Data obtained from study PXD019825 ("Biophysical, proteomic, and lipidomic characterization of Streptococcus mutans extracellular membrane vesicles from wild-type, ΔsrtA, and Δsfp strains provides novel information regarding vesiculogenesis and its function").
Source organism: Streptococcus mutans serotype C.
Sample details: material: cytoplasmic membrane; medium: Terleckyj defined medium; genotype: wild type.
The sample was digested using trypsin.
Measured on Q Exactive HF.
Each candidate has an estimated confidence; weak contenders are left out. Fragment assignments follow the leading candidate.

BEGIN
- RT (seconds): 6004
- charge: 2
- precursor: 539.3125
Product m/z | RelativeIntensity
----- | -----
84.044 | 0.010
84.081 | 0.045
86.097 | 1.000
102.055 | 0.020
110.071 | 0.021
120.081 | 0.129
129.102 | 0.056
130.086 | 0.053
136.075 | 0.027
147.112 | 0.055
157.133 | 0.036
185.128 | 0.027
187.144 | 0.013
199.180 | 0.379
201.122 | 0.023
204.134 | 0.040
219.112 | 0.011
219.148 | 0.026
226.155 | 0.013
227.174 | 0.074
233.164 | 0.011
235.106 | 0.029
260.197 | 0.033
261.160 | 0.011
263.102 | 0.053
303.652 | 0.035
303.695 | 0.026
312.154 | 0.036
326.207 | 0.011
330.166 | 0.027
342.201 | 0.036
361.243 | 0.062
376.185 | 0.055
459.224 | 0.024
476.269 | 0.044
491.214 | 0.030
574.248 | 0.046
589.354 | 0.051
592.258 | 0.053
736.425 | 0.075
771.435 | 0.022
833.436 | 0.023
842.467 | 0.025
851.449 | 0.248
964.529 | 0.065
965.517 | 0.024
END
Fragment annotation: 147.112 [y1 +K], 260.197 [y2 +I], 361.243 [y3 +T], 476.269 [y4 +D], 589.354 [y5 +L], 736.425 [y6 +F], 851.449 [y7 +D], 964.529 [y8 +L], 227.174 [b2 +LL], 342.201 [b3 +D], 129.102 [y1-18], 130.086 [y1-17], 833.436 [y7-18], 199.180 [a2], 233.164 [int FL-28], 235.106 [int DF-28], 261.160 [int FL], 263.102 [int DF], 312.154 [int LDT-18], 330.166 [int LDT], 376.185 [int LDF], 491.214 [int DFLD], 84.081 [Imm-K-17], 86.097 [Imm-L/I], 120.081 [Imm-F]
Proposed peptide: LLDFLDTIK [99%]
Modified residues: none | Monoisotopic mass: 1076.6118 Da | Precursor mass error: -1.2 ppm | Share of listed intensity explained: 83% | Cleavages seen: 8 of 8 | Protein: Pantothenate kinase (coaA, Q8DU31) | Protein's organism: Streptococcus mutans | Order taken from the database: none